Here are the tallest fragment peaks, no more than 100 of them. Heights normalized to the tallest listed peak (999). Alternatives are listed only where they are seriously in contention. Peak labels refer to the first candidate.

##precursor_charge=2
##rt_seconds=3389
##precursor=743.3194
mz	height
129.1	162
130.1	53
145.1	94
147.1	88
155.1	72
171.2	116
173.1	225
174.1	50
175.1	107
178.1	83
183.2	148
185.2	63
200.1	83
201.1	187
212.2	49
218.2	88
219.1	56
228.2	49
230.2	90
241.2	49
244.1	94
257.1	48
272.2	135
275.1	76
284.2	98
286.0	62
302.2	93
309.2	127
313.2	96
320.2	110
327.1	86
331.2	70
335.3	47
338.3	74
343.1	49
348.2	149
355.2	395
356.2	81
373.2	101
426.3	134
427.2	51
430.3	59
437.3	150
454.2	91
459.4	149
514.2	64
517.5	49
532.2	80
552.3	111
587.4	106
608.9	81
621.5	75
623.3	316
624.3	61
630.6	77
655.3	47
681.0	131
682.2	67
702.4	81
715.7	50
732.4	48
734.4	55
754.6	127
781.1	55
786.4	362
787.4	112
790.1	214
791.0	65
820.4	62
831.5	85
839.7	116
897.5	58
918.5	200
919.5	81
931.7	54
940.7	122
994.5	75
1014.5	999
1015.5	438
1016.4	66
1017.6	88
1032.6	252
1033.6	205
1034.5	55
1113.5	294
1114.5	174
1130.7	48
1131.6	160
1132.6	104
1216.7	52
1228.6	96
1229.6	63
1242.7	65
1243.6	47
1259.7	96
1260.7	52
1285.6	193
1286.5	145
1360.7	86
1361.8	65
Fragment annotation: y7 (1014.5), y7 M+1 (1015.5), b4-H2O (355.2), y6 (786.4), y5 (623.3), y8 (1113.5), a2 (173.1), y10 (1285.6), b2 (201.1), y8 M+1 (1114.5), y3 (437.3), b2-H2O (183.2), y10 M+1 (1286.5), y6 M+1 (787.4), y4 (552.3), y2-H2O (320.2), y1 (175.1), b4 (373.2), y9 (1228.6), b5-H2O (454.2), a3 (230.2), b4-H2O M+1 (356.2), y2 (338.3), y9 M+1 (1229.6), y5 M+1 (624.3), precursor-H2O²⁺ (734.4)
Interpretation: EAGDVC(nem)YADVYR
Match probability: 99%
Also possible: -
Monoisotopic mass: 1484.6242 Da
Error: +0.0 ppm
Share of listed intensity explained: 44%
Bond coverage: 10 of 11
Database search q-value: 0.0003

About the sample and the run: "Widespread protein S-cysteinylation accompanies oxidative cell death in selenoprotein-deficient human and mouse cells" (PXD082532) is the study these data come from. The study's record names Homo sapiens and Mus musculus. Sample details: extract: in-gel tryptic digest. Enzymatic digestion was performed using trypsin. Fragmentation: HCD; instrument: Orbitrap Fusion Lumos. The fragment scans are low resolution (about ±0.5 m/z).